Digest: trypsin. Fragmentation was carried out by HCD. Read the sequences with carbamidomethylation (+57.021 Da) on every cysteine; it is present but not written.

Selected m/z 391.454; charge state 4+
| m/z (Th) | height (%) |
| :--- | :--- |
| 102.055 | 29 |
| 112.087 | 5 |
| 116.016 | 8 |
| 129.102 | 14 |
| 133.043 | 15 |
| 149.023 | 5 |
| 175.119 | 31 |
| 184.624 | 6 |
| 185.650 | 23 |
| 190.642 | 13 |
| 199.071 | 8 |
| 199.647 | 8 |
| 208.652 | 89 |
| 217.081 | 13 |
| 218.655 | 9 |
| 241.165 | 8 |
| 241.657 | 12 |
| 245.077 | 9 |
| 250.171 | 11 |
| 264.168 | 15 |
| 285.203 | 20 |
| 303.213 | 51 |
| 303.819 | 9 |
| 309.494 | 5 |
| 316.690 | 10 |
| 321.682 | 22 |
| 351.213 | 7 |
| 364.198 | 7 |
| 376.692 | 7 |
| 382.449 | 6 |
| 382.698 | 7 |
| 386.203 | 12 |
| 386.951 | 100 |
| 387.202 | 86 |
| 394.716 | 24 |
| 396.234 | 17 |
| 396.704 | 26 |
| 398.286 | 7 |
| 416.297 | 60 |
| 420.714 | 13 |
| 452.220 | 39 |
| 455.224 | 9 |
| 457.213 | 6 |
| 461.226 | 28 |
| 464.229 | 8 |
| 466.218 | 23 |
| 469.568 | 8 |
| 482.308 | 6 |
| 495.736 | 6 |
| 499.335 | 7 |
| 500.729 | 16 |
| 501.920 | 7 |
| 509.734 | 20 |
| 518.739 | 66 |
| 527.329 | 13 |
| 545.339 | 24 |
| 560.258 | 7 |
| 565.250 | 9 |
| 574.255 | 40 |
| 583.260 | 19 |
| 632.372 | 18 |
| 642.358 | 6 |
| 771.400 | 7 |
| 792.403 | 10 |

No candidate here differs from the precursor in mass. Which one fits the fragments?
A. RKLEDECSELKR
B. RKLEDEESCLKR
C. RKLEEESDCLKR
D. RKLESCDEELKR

A, that is, RKLEDECSELKR. Matching the b and y ions to the spectrum gives 25 for A, 20 for B, 13 for C and 15 for D.

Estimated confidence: 0.99
Peak assignments: 386.951 is p-18^4+, 208.652 is y3^2+, 387.202 is p-17^4+, 518.739 is y8^2+, 416.297 is y3, 303.213 is y2, 574.255 is b9^2+, 452.220 is y7-18^2+, 175.119 is y1, 102.055 is immonium E, 461.226 is y7^2+, 396.704 is y6^2+, 545.339 is y4, 466.218 is b7^2+, 321.682 is b5^2+, 509.734 is b8^2+, 285.203 is b2, 583.260 is y9^2+, 632.372 is y5, 500.729 is b8-18^2+, 264.168 is b4^2+, 133.043 is immonium C(cam), 527.329 is b4, 190.642 is b3-18^2+, 217.081 is SE internal, 386.203 is b6^2+, 792.403 is y6, 316.690 is y5^2+, 245.077 is ED internal, 565.250 is b9-18^2+, 469.568 is y11^3+, 199.647 is b3^2+, 199.071 is SE-18 internal, 398.286 is b3, 771.400 is b6, 499.335 is a4, 642.358 is b5, 457.213 is b7-18^2+, 112.087 is immonium R-17